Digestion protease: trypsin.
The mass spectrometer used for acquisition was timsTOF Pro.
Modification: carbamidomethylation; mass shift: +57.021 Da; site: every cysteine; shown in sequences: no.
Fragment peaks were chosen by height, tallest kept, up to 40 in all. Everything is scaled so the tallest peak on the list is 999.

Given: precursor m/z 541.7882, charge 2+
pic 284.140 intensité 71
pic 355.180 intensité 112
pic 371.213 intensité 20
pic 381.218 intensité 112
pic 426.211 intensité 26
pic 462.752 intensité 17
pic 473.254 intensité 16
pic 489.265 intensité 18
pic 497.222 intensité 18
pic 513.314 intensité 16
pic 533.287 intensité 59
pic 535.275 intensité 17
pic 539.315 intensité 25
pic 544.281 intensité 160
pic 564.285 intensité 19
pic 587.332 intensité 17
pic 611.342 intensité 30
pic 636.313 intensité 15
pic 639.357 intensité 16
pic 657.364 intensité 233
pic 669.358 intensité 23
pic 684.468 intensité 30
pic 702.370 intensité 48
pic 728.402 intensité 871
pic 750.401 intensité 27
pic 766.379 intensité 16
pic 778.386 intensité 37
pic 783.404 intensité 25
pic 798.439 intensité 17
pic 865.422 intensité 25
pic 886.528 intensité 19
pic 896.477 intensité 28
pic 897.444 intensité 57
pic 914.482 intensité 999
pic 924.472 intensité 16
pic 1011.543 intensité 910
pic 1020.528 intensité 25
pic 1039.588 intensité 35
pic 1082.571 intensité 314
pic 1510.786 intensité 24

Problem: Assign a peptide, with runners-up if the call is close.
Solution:
* APWALYFSK: confident, 99%

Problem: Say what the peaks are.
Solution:
ion	m/z
y7	914.48
y8	1011.54
y6	728.40
precursor	1082.57
y5	657.36
y4	544.28
b3	355.18
y3	381.22
PW internal	284.14
precursor-NH3++	533.29
y7-NH3	897.44
b6	702.37
y7-H2O	896.48
b4	426.21
WAL internal	371.21
y5-H2O	639.36

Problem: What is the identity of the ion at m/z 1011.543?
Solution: The peak at m/z 1011.543 belongs to y8, i.e. the last 8 residues (PWALYFSK), charge 1+.

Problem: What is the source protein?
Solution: Glucosylceramidase (AM587_10014030, A0A0W8CLP5), residues 252 to 260 (shared; other genes: 7).